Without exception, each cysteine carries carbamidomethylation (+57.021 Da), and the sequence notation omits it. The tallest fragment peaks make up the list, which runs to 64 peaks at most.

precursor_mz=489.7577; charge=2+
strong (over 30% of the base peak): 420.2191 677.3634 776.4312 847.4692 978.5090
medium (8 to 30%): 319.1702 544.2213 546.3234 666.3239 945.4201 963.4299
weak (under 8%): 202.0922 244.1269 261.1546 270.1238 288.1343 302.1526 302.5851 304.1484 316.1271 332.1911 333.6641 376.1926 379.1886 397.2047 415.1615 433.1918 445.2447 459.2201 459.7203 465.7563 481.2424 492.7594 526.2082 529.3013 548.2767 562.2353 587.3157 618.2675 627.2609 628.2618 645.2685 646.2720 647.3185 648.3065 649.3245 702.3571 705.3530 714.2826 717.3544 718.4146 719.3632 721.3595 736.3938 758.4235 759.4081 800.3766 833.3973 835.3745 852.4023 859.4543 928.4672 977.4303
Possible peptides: {"MAVMK[+86.0368]ANK": "90%"}
Error: -3.0 ppm; Source protein: Low-density lipoprotein receptor-related protein 2 (Lrp2, A2ARV4); Location: 621-628; Observed mass: 977.501 Da; Residues whose order the peaks leave open: N7-K8
Peak identities: 261.1546 is y2; 332.1911 is y3; 546.3234 is y4; 677.3634 is y5; 776.4312 is y6; 847.4692 is y7; 302.1526 is b3; 433.1918 is b4; 647.3185 is b5; 244.1269 is y2-NH3; 529.3013 is y4-NH3; 759.4081 is y6-NH3; 481.2424 is precursor-NH3^2; 978.5090 is precursor; 445.2447 is internal VMK[+86.0368]

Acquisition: The sample was prepared from Mus musculus. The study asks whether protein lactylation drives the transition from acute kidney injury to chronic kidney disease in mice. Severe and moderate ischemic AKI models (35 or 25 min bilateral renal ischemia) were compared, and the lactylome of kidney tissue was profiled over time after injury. Kidney tissue ground in liquid nitrogen and lysed in 8 M urea with deacetylase inhibitors (NAM, TSA). Proteins reduced with DTT, alkylated with iodoacetamide and digested with trypsin. Lactyl-lysine peptides enriched, analysed by LC-MS/MS on a timsTOF Pro. Recorded for this sample: material: kidney. The peptides result from digestion with trypsin. The peptides were measured on timsTOF Pro. Fragments with a clear isotope pattern were recalculated as singly charged ions.